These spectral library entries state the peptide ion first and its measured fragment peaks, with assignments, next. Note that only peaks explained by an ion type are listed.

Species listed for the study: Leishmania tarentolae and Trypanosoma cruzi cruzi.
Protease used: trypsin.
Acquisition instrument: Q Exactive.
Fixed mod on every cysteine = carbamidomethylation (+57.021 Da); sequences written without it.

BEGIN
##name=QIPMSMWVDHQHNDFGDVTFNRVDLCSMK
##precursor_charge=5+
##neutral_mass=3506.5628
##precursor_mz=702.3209
m/e	height	Annotation
242.150	1.00	b2
253.094	0.17	int(DH)
278.154	0.21	y2
298.122	0.19	int(PMS-H2O)
316.133	0.85	int(PMS)
365.185	0.33	y3
405.158	0.14	int(SMW)
447.175	0.21	int(PMSM)
525.218	0.24	y4
633.254	0.20	int(PMSMW)
635.309	0.18	y10++
638.299	0.39	y5
670.305	0.24	b6-H2O
685.829	0.53	y11++
735.365	0.39	y12++
792.878	0.13	y13++
821.393	0.38	y14++
821.893	0.49	y14++ M+1
845.712	0.18	y21+++
878.732	0.20	y22+++
894.927	0.35	y15++
940.759	0.16	y23+++
952.434	0.19	y16++
1009.475	0.17	y17++
1013.452	0.23	y25+++
1057.123	0.12	y26+++
END
Estimated confidence: secure

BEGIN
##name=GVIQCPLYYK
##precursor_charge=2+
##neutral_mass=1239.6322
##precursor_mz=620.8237
m/e	height	Annotation
86.097	1.00	immonium L/I
101.071	0.05	immonium Q
129.102	0.40	a2
130.086	0.06	y1-NH3
136.075	0.05	immonium Y
147.113	0.09	y1
157.097	0.14	b2
183.150	0.04	int(PL-CO)
211.143	0.05	int(PL)
242.149	0.22	int(IQ)
270.180	0.06	b3
289.096	0.06	int(QC)
310.175	0.14	y2
371.174	0.11	int(CPL)
374.204	0.07	int(PLY)
402.182	0.04	int(IQC)
473.239	0.16	y3
534.237	0.07	int(CPLY)
537.271	0.03	int(PLYY)
683.375	0.35	y5
843.406	0.39	y6
954.436	0.21	y7-NH3
971.462	0.17	y7
1084.551	0.13	y8
END
Estimated confidence: secure